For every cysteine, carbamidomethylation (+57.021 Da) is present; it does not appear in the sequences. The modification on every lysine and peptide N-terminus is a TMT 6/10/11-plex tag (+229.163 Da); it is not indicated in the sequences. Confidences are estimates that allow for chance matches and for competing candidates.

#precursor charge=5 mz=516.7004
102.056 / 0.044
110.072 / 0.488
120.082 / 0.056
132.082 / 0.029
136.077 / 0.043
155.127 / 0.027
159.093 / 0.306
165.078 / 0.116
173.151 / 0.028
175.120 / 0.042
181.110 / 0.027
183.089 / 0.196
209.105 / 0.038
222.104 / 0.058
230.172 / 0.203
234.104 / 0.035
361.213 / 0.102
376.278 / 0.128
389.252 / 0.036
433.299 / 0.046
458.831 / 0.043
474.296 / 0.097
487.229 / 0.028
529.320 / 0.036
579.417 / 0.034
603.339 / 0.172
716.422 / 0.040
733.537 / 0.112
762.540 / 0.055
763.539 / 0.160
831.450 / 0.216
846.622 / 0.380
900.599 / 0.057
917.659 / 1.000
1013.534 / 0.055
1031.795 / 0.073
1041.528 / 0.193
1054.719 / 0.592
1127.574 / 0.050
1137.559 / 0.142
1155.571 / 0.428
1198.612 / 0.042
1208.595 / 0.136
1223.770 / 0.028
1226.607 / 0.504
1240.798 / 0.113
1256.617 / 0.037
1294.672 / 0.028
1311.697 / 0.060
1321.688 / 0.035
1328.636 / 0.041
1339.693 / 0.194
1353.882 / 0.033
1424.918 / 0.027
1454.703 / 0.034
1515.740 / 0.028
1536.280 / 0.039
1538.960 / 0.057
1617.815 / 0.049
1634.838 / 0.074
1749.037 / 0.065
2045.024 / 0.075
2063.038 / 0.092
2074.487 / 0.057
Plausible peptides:
* FPNFNASLDGDNLVLKK (confidence 0.90)
Modified residues: only the fixed ones
Monoisotopic mass: 2578.4728 Da
Intensity explained: 15%
Assignments:
| m/z | ion |
|---|---|
| 376.28 | y1+ |
| 733.54 | y2+ |
| 846.62 | y3+ |
| 474.30 | b2+ |
| 831.45 | b5-H2O+ |
| 120.08 | immonium F |
| 230.17 | tag ion |

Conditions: Taxon: Cupriavidus necator H16. Conditions of this sample: strain: H16; material: cells. Digested with trypsin. For these measurements the instrument was Q Exactive. Note that fragments of known charge are reported as if singly charged.